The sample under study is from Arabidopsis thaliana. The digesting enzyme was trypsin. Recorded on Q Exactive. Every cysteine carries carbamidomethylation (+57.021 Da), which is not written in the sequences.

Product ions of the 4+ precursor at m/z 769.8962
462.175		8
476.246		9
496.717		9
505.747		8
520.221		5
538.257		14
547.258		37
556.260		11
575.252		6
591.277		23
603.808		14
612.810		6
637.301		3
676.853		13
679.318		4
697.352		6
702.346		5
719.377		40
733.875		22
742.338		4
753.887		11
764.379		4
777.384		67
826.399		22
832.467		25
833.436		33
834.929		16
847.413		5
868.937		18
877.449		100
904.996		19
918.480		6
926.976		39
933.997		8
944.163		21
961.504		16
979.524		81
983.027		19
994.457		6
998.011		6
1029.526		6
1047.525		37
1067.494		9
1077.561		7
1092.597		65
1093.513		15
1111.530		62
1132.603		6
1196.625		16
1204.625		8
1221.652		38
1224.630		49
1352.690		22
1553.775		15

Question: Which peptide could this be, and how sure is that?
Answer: VM[+15.9949]FERFPSTLVSLSNMEIFIKDNNTK
Estimated confidence: confident

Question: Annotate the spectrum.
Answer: [(877.449, "y15(2+)"), (979.524, "y8"), (777.384, "y13(2+)"), (1092.597, "y9"), (1111.530, "b9"), (1224.630, "b10"), (719.377, "y6"), (926.976, "y16(2+)"), (1221.652, "y10"), (1047.525, "b9-64"), (547.258, "b9-18(2+)"), (832.467, "y7"), (591.277, "y5"), (733.875, "y12(2+)"), (826.399, "b6"), (1352.690, "y11"), (944.163, "y24(3+)"), (868.937, "y15-17(2+)"), (1196.625, "a10"), (961.504, "y8-18"), (1553.775, "y13"), (1093.513, "b9-18"), (603.808, "b10-18(2+)"), (676.853, "y11(2+)"), (556.260, "b9(2+)"), (753.887, "b13-17(2+)"), (476.246, "y4"), (1204.625, "y10-17"), (505.747, "b8(2+)"), (1077.561, "y19(2+)"), (918.480, "y16-17(2+)"), (612.810, "b10(2+)"), (697.352, "b12-17(2+)"), (702.346, "y6-17"), (679.318, "b5")]

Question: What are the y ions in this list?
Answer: y4, y5, y6, y7, y8, y9, y10, y11, y12, y13, y15, y16, y19 and y24.